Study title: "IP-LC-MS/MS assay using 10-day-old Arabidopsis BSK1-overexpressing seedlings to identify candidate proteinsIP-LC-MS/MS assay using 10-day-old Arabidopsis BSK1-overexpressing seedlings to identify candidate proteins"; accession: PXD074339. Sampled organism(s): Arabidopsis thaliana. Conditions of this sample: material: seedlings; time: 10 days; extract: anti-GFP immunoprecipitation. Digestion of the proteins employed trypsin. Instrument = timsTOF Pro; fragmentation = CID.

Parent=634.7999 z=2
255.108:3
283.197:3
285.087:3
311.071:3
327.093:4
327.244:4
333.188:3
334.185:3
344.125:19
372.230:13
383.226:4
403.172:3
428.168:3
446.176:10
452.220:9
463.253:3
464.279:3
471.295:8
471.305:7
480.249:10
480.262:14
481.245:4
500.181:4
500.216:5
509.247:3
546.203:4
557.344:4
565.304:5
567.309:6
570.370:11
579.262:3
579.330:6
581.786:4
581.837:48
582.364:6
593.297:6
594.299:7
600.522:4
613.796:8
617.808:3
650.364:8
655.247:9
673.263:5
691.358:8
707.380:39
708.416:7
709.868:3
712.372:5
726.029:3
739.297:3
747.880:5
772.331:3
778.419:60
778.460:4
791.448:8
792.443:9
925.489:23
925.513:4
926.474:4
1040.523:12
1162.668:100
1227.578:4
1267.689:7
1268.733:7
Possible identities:
1. NNDFAGAVFEGK (very likely)
Modifications: none
Elemental formula: C56H81N15O19
Monoisotopic mass: 1267.5833 Da
Error: +1.5 ppm
Bonds covered: 6 of 11
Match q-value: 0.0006
Neutral mass: 1267.585 Da
Fragment annotation: 778.419 [y8], 707.380 [y7], 925.489 [y9], 344.125 [b3], 1040.523 [y10], 480.249 [y4], 650.364 [y6], 673.263 [b7-NH3], 463.253 [y9++], 772.331 [b8-NH3]